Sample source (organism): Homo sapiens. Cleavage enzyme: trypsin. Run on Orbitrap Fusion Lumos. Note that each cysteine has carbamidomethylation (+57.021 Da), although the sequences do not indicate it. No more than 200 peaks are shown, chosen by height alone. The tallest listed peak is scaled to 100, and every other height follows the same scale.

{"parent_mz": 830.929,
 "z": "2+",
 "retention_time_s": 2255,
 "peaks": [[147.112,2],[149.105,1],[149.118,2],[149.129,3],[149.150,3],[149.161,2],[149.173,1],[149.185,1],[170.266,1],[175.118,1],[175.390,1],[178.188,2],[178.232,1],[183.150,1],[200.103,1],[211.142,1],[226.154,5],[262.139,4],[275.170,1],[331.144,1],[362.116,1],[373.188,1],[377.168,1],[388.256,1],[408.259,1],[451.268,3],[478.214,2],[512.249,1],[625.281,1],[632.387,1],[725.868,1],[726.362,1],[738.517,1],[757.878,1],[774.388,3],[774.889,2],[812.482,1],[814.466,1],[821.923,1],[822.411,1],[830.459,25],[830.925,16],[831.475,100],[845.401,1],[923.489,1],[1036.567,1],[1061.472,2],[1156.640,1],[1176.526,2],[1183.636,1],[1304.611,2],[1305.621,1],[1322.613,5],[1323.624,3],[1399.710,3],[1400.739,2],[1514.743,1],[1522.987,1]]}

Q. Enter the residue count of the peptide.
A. The peptide is 14 residues long.

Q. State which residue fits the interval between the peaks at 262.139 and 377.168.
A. The residue mass of aspartate (D) is 115.027, which matches the gap of 115.029.

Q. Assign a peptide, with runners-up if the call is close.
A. LPKPSRDELFTDDK (0.99)

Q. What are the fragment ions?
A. 830.925 -> parent(2+), 1322.613 -> y11, 226.154 -> internal PK, 262.139 -> y2, 774.388 -> y13(2+), 1323.624 -> y11 M+1, 1399.710 -> b12, 478.214 -> y4, 147.112 -> y1, 774.889 -> y13(2+) M+1, 1304.611 -> y11-18, 377.168 -> y3, 821.923 -> parent-18(2+), 725.868 -> y12(2+), 923.489 -> b8, 1036.567 -> b9, 1305.621 -> y11-18 M+1, 822.411 -> parent-17(2+), 1183.636 -> b10, 625.281 -> y5, 1514.743 -> b13, 183.150 -> a2, 757.878 -> b13(2+), 211.142 -> b2

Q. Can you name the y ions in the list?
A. y1, y2, y3, y4, y5, y11, y12 and y13.

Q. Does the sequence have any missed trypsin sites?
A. The missed-cleavage count is 1, with no cut after R6.